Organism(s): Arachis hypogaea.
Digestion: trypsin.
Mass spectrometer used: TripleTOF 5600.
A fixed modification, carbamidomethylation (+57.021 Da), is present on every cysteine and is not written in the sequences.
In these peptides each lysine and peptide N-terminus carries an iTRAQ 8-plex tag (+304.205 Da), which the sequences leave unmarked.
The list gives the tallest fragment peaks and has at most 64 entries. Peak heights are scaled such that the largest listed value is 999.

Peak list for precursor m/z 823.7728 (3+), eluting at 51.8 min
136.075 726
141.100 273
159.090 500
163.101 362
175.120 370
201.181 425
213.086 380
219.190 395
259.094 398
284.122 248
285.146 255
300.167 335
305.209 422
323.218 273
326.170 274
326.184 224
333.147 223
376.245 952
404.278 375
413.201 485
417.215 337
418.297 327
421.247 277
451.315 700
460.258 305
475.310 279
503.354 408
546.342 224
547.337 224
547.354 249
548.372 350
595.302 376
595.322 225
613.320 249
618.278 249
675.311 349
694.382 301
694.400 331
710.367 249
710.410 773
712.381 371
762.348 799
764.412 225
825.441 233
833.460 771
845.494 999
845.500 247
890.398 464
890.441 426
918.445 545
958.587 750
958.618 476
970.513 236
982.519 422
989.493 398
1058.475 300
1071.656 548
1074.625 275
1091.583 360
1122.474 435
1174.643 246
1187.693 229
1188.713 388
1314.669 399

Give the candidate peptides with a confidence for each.
AVAELGLLYLGM(+15.99)GVSGGEEGAR, probability 99%

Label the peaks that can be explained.
136.075 -> immonium Y | 175.120 -> y1 | 305.209 -> tag ion | 376.245 -> b1 | 475.310 -> b2 | 618.278 -> y6 | 675.311 -> y7 | 762.348 -> y8 | 845.500 -> b6 | 918.445 -> y10 | 958.587 -> b7 | 989.493 -> y20-NH3^2 | 1058.475 -> y12-CH4SO | 1071.656 -> b8 | 1122.474 -> y12

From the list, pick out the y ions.
y1, y6, y7, y8, y10 and y12.